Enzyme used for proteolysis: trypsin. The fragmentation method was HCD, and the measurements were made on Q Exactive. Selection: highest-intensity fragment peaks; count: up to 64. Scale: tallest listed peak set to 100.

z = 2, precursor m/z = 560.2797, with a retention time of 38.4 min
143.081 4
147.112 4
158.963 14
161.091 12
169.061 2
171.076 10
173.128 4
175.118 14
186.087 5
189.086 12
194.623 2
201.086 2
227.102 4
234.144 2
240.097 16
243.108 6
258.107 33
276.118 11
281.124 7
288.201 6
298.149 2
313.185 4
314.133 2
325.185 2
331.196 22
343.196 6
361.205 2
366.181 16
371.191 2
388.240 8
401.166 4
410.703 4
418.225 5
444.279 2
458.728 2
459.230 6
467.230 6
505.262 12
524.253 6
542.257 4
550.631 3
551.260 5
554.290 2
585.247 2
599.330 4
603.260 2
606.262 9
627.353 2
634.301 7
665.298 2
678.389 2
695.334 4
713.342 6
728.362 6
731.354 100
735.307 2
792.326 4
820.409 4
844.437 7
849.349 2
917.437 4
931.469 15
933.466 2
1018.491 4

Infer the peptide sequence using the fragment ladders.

The precursor at m/z 560.2797 with charge 2+ has a neutral mass of 1118.545 Da.

y ladder as read from the C-terminus, with water plus a proton (19.018) as the base:
y1 147.112: +128.094 = K
y2 234.144: +87.032 = S
y3 331.196: +97.052 = P
y4 418.225: +87.029 = S
y5 505.262: +87.037 = S
y6 634.301: +129.039 = E
y7 731.354: +97.053 = P
y8 844.437: +113.083 = L/I
y9 931.469: +87.032 = S
y10 1018.491: +87.022 = S
From the last y ion to the whole peptide (MH+): 101.06 = T

b series read N-terminus first; origin at a proton (1.007):
b2 189.086: +188.079 = a gap that fits G + M, or S + T (order open)
b3 276.118: +87.032 = S

The matched peptide is TSSLPESSPSK, calculated mass 1118.546 Da. The steps do not tell L from I, so the letters chosen there are not shown by the ladders.

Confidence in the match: 99%
Explained peaks: 147.11 y1 | 161.09 a2 | 171.08 b2-H2O | 189.09 b2 | 227.10 int(PE) | 234.14 y2 | 258.11 b3-H2O | 276.12 b3 | 313.19 y3-H2O | 314.13 int(PES) | 331.20 y3 | 366.18 y7^2 | 371.19 b4-H2O | 401.17 int(PESS) | 418.23 y4 | 505.26 y5 | 585.25 int(PESSPS) | 634.30 y6 | 713.34 y7-H2O | 731.35 y7 | 844.44 y8 | 931.47 y9 | 1018.49 y10